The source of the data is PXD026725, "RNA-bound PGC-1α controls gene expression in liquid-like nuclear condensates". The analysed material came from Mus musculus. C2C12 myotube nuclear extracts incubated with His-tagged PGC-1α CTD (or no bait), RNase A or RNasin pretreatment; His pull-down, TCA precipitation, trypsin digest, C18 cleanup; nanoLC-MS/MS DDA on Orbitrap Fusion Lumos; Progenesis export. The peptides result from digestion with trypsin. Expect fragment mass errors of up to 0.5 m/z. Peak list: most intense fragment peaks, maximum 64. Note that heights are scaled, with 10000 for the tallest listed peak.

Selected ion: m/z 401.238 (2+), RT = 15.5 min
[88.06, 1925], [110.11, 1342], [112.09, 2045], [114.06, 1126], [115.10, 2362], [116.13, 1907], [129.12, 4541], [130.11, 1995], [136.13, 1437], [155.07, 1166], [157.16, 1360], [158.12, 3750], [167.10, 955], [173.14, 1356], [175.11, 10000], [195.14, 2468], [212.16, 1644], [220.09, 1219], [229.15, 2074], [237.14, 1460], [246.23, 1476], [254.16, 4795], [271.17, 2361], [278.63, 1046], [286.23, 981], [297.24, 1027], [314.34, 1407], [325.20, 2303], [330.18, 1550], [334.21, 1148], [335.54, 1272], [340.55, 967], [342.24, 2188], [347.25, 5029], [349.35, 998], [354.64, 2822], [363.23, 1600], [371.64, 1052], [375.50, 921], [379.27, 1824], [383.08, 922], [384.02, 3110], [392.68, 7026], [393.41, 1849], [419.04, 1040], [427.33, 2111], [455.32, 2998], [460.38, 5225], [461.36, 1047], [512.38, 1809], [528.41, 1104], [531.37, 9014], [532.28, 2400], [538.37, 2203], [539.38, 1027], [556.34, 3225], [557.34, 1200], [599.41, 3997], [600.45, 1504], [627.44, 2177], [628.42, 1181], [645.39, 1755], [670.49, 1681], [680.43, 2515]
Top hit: NRAITAR [firm]
Formula: C32H60N14O10
Cleavages seen: 5 of 6
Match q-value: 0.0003
Taxon: Mus musculus
Neutral mass: 800.461 Da
Order taken from the database: N1-R2
Interpreted peaks:
157.16	y(1)-H2O
158.12	y(1)-NH3
175.11	y(1)
229.15	y(2)-NH3
246.23	y(2)
254.16	b(2)-NH3
271.17	b(2)
325.20	b(3)-NH3
330.18	y(3)-NH3
342.24	b(3)
347.25	y(3)
392.68	p-H2O^2+
455.32	b(4)
460.38	y(4)
461.36	y(4) isotope
531.37	y(5)
532.28	y(5) isotope
538.37	b(5)-H2O
556.34	b(5)
557.34	b(5) isotope
627.44	b(6)
628.42	b(6) isotope
670.49	y(6)-NH3